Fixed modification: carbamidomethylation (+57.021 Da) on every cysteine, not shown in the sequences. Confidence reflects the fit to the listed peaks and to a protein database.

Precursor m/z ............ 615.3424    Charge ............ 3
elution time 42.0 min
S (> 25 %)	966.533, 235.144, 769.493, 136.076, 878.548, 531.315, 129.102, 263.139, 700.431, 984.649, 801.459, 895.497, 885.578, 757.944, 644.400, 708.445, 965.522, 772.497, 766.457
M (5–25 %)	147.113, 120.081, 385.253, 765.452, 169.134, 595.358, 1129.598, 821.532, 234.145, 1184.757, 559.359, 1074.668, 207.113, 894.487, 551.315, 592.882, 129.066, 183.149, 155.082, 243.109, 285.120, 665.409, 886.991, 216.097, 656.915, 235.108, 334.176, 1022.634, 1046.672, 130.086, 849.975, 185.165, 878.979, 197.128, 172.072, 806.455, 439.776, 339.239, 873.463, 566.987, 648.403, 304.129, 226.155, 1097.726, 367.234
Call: AGNSDSQSIVLKLPSLSK
Posterior probability: 99%
Modified residues: none
Formula: C79H138N22O28
Calculated mass: 1843.0051 Da
Precursor error: +0.2 ppm
Explained intensity: 35%
Backbone bonds with an ion: 15 of 17
Residues the ladder does not order: P14-L16
Fragment ions: 129.066 b2; 129.102 y1-H2O; 130.086 y1-NH3; 147.113 y1; 234.145 y2; 243.109 b3; 339.239 KLP internal; 531.315 y5; 592.882 y11++; 644.400 y6; 648.403 y12-NH3++; 656.915 y12++; 700.431 y13++; 757.944 y14++; 772.497 y7; 801.459 y15++; 849.975 y16-NH3++; 885.578 y8; 886.991 y17++; 984.649 y9; 1097.726 y10; 1184.757 y11

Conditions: Experimental condition: run type: standard. Fragmentation by HCD. No biological sample was used; the peptides were synthesised.